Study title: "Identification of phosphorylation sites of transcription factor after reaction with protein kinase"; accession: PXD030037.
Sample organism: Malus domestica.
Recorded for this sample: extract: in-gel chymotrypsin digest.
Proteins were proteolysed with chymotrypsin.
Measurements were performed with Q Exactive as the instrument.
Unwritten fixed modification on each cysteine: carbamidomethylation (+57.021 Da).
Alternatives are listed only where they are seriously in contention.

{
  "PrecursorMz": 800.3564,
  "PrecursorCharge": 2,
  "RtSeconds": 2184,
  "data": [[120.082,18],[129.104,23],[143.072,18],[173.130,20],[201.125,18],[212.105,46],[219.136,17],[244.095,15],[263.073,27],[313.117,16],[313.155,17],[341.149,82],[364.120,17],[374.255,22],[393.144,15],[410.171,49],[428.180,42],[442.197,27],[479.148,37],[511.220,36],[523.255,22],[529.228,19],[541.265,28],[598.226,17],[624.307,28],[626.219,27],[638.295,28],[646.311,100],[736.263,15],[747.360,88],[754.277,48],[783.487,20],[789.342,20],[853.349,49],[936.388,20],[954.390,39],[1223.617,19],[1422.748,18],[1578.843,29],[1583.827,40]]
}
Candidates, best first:
#1 M(+15.99)DTDFQVTPNESLS (confidence 99%)
Bonds covered: 8 of 13 | Observed mass: 1598.698 Da | Specificity: one end was not made by the enzyme
Fragment assignments: 646.311 (y6); 747.360 (y7); 341.149 (PNE internal); 853.349 (b7); 754.277 (b6); 212.105 (PN internal); 428.180 (PNES internal); 954.390 (b8); 479.148 (b4); 541.265 (PNESL internal); 263.073 (b2); 626.219 (b5); 442.197 (TPNE internal); 936.388 (b8-H2O); 120.082 (Imm-F); 201.125 (y2-H2O); 598.226 (a5); 219.136 (y2); 313.155 (TPN internal); 364.120 (b3); 736.263 (b6-H2O); 244.095 (NE internal)